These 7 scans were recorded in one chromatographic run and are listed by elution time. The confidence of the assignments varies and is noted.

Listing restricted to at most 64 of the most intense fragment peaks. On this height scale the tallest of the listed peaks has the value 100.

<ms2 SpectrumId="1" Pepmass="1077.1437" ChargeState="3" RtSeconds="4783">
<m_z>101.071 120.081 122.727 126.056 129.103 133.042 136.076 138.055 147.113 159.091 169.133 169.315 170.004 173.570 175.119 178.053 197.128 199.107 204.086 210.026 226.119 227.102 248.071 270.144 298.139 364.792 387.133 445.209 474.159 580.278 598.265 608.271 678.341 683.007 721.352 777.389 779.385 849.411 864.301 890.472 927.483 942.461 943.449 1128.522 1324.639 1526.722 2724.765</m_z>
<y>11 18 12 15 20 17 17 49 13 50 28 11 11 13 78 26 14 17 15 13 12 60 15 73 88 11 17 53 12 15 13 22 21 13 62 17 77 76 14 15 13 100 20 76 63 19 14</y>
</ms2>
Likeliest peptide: (+42.01)-M(+15.99)DVFYLQPEC(+57.02)SSSTDSPVWYTSTSLDR, strong, 90%
Fragment matches:
- imm(Q), 101.071
- imm(F), 120.081
- imm(C(cam)), 133.042
- imm(Y), 136.076
- imm(W), 159.091
- y1, 175.119
- int PEC(+57.02), 387.133
- y6, 678.341
- y7, 779.385
- y8, 942.461
- y9, 1128.522
- y11, 1324.639
- y13, 1526.722

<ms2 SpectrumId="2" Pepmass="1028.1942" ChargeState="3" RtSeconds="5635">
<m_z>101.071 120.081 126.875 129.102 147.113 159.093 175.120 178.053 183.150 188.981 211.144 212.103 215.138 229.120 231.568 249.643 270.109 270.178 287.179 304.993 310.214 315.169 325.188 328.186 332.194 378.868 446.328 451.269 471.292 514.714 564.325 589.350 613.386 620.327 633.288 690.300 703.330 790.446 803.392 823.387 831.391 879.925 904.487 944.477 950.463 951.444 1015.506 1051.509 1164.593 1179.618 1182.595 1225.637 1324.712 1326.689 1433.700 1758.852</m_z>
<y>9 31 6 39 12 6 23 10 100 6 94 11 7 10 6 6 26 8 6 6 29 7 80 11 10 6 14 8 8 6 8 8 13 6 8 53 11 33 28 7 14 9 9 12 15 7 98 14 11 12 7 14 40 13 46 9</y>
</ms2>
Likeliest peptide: KGTAETDQLAPIVPLN(+0.98)PGDLTFLGGEDGQK, strong, 90% or KGTAETDQLAPIVPLNPGDLTFLGGEDGQK selected as M+1, very weak, 10%
Fragment matches under the best match:
- imm(Q), 101.071
- imm(F), 120.081
- y1-18, 129.102
- y1, 147.113
- int N(+0.98)PG, 270.109
- int PIV, 310.214
- y3-17, 315.169
- y3, 332.194
- y6, 633.288
- y7, 690.300
- b7, 703.330
- y8, 803.392
- b8, 831.391
- y17^2+, 879.925
- b9, 944.477
- y9, 950.463
- b10, 1015.506
- y10, 1051.509
- y11, 1164.593
- b12, 1225.637
- b13, 1324.712
- y14, 1433.700
- y17, 1758.852

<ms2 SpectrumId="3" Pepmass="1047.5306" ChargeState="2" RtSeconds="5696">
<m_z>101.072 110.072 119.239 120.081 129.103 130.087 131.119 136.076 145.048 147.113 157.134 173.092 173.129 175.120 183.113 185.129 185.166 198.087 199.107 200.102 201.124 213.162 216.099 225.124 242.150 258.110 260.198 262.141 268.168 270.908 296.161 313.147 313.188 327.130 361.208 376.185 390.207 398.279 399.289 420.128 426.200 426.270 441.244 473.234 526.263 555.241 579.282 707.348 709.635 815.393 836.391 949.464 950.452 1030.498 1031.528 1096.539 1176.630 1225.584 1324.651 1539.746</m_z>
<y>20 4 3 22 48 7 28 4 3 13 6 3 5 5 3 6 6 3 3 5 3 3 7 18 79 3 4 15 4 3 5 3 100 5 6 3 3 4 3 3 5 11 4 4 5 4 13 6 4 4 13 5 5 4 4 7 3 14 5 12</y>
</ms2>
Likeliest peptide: LQALQSQVEFLEQSMVDK selected as M+1, moderate, 80% or LQALQ(+0.98)SQVEFLEQSMVDK, very weak, 5%
Fragment matches under the best match:
- imm(Q), 101.072
- imm(F), 120.081
- y1-18, 129.103
- y1-17, 130.087
- y1, 147.113
- int AL-28, 157.134
- int AL, 185.129
- int QS-18, 198.087
- int QA, 200.102
- int QS, 216.099
- b2-17, 225.124
- b2, 242.150
- int EQ, 258.110
- y2, 262.141
- b3-17, 296.161
- b3, 313.188
- y3, 361.208
- int EFL, 390.207
- a4, 398.279
- b4, 426.270
- int QALQ, 441.244
- y5, 579.282
- y6, 707.348
- y7, 836.391
- y8, 949.464
- y9, 1096.539
- y10, 1225.584
- y11, 1324.651
- y13, 1539.746

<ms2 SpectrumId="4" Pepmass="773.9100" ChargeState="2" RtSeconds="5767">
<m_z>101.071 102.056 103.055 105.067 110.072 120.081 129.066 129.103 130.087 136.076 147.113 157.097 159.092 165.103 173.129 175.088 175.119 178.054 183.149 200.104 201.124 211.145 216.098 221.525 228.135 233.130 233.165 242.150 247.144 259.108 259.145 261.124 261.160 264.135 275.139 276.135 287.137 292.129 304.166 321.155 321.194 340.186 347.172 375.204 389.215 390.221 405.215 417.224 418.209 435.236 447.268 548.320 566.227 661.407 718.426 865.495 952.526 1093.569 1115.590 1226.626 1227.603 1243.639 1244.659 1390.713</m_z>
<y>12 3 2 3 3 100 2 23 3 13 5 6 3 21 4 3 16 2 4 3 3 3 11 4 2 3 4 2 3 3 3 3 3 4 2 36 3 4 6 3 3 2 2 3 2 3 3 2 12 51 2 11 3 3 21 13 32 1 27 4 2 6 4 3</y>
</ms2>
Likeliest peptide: GVFQYSFGLIPYR, very strong, 99%
Fragment matches:
- imm(Q), 101.071
- imm(F), 120.081
- a2, 129.103
- imm(Y), 136.076
- b2, 157.097
- y1, 175.119
- int IP-28, 183.149
- int IP, 211.145
- int PY-28, 233.130
- int VF, 247.144
- int PY, 261.124
- int QY-28, 264.135
- int FQ, 276.135
- int QY, 292.129
- b3, 304.166
- y2-17, 321.155
- int VFQ, 375.204
- int SFGL, 405.215
- y3-18, 417.224
- y3-17, 418.209
- y3, 435.236
- y4, 548.320
- y5, 661.407
- y6, 718.426
- y7, 865.495
- y8, 952.526
- y9, 1115.590
- y10-17, 1226.626
- y10, 1243.639
- y11, 1390.713

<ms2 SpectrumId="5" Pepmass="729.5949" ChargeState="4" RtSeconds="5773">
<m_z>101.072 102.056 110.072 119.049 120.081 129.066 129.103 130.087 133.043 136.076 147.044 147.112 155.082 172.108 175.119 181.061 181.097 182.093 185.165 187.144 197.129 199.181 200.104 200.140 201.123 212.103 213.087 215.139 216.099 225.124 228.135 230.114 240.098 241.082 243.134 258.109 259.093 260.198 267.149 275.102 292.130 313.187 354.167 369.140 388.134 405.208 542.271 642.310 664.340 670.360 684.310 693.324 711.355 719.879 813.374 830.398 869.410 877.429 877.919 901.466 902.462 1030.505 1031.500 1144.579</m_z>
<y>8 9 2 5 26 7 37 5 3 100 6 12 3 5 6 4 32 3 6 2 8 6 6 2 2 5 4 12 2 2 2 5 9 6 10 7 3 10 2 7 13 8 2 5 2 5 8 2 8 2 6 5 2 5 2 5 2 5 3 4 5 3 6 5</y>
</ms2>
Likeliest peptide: YQQELEEEIKELYENFC(+57.02)KHNGSK, strong, 90%
Fragment matches:
- imm(Q), 101.072
- imm(E), 102.056
- imm(H), 110.072
- imm(F), 120.081
- y1-18, 129.103
- y1-17, 130.087
- imm(C(cam)), 133.043
- imm(Y), 136.076
- y1, 147.112
- b2-17, 275.102
- b2, 292.130
- int EEE, 388.134
- y4, 405.208
- y5, 542.271
- y6, 670.360
- y13^2+, 813.374
- y7, 830.398
- y14^2+, 877.429

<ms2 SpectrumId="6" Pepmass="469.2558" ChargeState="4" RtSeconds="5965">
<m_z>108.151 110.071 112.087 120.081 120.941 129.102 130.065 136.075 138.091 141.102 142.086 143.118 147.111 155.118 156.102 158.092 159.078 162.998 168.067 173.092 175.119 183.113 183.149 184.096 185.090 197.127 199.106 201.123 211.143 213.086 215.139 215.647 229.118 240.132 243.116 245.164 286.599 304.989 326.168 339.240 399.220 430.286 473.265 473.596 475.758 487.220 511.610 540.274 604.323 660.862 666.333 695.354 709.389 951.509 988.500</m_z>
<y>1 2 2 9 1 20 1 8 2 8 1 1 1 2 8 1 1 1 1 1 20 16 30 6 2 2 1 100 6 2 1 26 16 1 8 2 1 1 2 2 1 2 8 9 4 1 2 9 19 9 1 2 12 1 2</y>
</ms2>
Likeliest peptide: DLLDPIKELYEDVRR, very strong, 99%
Fragment matches:
- imm(R-17), 112.087
- imm(Y), 136.075
- y1-17, 158.092
- y1, 175.119
- int PI-28, 183.149
- int DP-28, 185.090
- a2, 201.123
- int PI, 211.143
- int DP, 213.086
- y3^2+, 215.647
- b2, 229.118
- int LDP, 326.168
- int PIK, 339.240
- y3, 430.286
- y11^3+, 473.265
- y11^3+ isotope, 473.596
- y7^2+, 475.758
- y12^3+, 511.610
- y8^2+, 540.274
- y9^2+, 604.323
- y10^2+, 660.862
- y11^2+, 709.389

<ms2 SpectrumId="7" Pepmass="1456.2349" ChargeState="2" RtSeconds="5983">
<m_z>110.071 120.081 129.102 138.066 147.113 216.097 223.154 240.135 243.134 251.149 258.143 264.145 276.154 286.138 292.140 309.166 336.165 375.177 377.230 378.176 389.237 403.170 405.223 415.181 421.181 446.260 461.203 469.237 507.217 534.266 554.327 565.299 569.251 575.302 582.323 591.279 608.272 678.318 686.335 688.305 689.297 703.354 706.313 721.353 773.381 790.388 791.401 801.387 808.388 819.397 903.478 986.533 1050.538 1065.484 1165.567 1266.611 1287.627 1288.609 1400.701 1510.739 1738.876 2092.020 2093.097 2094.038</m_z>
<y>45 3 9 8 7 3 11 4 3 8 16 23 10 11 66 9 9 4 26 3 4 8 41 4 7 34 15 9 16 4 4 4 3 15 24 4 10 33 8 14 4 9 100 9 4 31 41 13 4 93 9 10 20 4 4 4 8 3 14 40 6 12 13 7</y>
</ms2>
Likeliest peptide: DGIEPGHIPGTVNIPFTDFLSQEGLEK selected as M+1, strong, 90%
Fragment matches:
- imm(H), 110.071
- imm(F), 120.081
- y1-18, 129.102
- y1, 147.113
- int SQ, 216.097
- int HI-28, 223.154
- int IE, 243.134
- int HI, 251.149
- a3, 258.143
- y2, 276.154
- b3, 286.138
- int PGH, 292.140
- y3, 389.237
- int PGHI, 405.223
- b4, 415.181
- int EPGH, 421.181
- y4, 446.260
- int PFTD, 461.203
- int PGTVN, 469.237
- b6, 569.251
- y5, 575.302
- int PGTVNI, 582.323
- int PFTDF, 608.272
- a7, 678.318
- y6-17, 686.335
- b7-18, 688.305
- y6, 703.354
- b7, 706.313
- int PFTDFL, 721.353
- y7, 790.388
- a8, 791.401
- b8-18, 801.387
- b8, 819.397
- y8, 903.478
- y9, 1050.538
- y10, 1165.567
- y11, 1266.611
- b13, 1287.627
- b14, 1400.701
- y13, 1510.739
- y19, 2092.020

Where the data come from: This one is from Homo sapiens. Sample conditions: material: colon tissue; method: LC-MS/MS, Q Exactive HF. Enzyme: trypsin. Fragmentation | HCD.